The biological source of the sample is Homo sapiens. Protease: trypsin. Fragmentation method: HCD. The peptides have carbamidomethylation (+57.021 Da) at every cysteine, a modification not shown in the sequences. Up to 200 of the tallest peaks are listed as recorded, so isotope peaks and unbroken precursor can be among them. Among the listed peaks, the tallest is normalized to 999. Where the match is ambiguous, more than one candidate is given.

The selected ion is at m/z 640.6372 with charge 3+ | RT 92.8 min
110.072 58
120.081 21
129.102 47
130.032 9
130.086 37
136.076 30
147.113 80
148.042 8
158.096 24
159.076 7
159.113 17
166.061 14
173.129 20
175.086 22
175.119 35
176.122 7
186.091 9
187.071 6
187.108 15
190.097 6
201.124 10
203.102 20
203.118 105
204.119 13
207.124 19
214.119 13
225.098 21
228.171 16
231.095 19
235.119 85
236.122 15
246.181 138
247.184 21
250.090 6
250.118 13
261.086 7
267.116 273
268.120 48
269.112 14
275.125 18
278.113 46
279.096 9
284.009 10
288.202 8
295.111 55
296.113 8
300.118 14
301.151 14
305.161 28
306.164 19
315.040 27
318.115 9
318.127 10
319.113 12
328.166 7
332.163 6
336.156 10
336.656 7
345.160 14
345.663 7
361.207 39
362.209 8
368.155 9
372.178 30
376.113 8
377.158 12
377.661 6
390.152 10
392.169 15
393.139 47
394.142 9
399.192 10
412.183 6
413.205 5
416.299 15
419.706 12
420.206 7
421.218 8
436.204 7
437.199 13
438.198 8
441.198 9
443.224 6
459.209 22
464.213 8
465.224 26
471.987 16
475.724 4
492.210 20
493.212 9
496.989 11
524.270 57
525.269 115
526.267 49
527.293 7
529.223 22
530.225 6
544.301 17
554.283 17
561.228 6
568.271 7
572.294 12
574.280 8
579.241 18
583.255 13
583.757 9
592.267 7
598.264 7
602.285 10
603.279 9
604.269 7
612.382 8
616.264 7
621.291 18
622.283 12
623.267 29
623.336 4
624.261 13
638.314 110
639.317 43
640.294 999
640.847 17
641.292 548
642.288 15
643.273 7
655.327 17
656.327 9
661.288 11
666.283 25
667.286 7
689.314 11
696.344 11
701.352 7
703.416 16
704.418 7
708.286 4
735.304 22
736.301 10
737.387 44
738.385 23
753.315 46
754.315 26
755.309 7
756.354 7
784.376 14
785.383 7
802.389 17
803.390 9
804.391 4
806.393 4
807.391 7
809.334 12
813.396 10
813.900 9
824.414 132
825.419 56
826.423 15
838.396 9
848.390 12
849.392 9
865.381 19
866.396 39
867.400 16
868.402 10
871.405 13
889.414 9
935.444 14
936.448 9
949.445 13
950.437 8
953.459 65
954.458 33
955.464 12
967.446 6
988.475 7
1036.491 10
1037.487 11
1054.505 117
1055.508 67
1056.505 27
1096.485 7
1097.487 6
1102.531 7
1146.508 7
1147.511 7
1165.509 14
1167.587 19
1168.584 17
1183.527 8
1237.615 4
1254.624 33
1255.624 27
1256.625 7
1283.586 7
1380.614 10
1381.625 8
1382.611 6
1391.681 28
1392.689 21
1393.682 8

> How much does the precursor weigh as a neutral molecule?
1918.890 Da, obtained as 3 × (m/z − 1.00728).

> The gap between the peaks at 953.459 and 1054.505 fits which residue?
Gap of 101.046 observed, consistent with residue mass 101.048 for threonine (T).

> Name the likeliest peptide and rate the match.
- M[Oxidation]FPHHSITESVNYDVK, 0.99

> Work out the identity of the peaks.
  147.113 y1
  246.181 y2
  361.207 y3
  524.270 y4
  638.314 y5
  737.387 y6
  824.414 y7
  953.459 y8
  1054.505 y9
  1167.587 y10
  1254.624 y11
  1391.681 y12
  696.344 y12++
  813.396 y14++
  295.111 b2
  392.169 b3
  529.223 b4
  666.283 b5
  753.315 b6
  377.158 b6++
  866.396 b7
  967.446 b8
  1096.485 b9
  1183.527 b10
  592.267 b10++
  129.102 y1-H2O
  130.086 y1-NH3
  228.171 y2-H2O
  621.291 y5-NH3
  807.391 y7-NH3
  935.444 y8-H2O
  1036.491 y9-H2O
  1037.487 y9-NH3
  756.354 y13-NH3++
  328.166 b3-CH4SO
  465.224 b4-CH4SO
  602.285 b5-CH4SO
  689.314 b6-CH4SO
  735.304 b6-H2O
  368.155 b6-H2O++
  848.390 b7-H2O
  949.445 b8-H2O
  1165.509 b10-H2O
  583.255 b10-H2O++
  267.116 a2
  159.113 internal SV-CO
  173.129 internal SI-CO
  187.108 internal SV
  201.124 internal SI
  207.124 internal PH-CO
  214.119 internal VN
  225.098 internal HS
  235.119 internal PH
  250.118 internal NY-CO
  275.125 internal HH
  278.113 internal NY
  279.096 internal YD
  300.118 internal TES-H2O
  301.151 internal SVN
  318.127 internal TES
  372.178 internal PHH
  393.139 internal NYD
  459.209 internal PHHS
  464.213 internal SVNY
  492.210 internal VNYD
  572.294 internal PHHSI
  110.072 immonium H
  120.081 immonium F
  136.076 immonium Y
  236.122 internal PH iso1
  247.184 y2 iso1
  268.120 a2 iso1
  296.113 b2 iso1
  362.209 y3 iso1
  377.661 b6++ iso1
  394.142 internal NYD iso1
  493.212 internal VNYD iso1
  530.225 b4 iso1
  583.757 b10-H2O++ iso1
  639.317 y5 iso1
  667.286 b5 iso1
  736.301 b6-H2O iso1
  738.385 y6 iso1
  754.315 b6 iso1
  813.900 y14++ iso1
  825.419 y7 iso1
  826.423 y7 iso2
  849.392 b7-H2O iso1
  867.400 b7 iso1
  868.402 b7 iso2
  936.448 y8-H2O iso1
  954.458 y8 iso1
  955.464 y8 iso2
  1055.508 y9 iso1
  1056.505 y9 iso2
  1097.487 b9 iso1
  1168.584 y10 iso1
  1255.624 y11 iso1
  1256.625 y11 iso2
  1392.689 y12 iso1
  1393.682 y12 iso2